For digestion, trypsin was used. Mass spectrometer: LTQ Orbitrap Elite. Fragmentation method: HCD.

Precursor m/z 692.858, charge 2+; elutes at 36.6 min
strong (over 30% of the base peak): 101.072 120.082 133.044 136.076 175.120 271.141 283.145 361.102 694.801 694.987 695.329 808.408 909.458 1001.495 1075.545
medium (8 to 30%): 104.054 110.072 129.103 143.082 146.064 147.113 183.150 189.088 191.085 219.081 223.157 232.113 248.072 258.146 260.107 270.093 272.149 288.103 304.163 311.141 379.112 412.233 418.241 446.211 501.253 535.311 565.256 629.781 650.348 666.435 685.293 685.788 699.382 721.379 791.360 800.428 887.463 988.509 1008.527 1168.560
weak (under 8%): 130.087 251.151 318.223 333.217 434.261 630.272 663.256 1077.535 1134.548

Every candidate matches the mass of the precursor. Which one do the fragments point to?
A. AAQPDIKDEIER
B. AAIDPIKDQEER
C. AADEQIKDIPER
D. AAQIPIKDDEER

Select D (AAQIPIKDDEER).

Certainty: 99%
Fragment ions: 101.072 imm(Q) | 143.082 b2 | 175.120 y1 | 271.141 b3 | 304.163 y2 | 501.253 y8^2+ | 663.256 y5 | 791.360 y6 | 1001.495 y8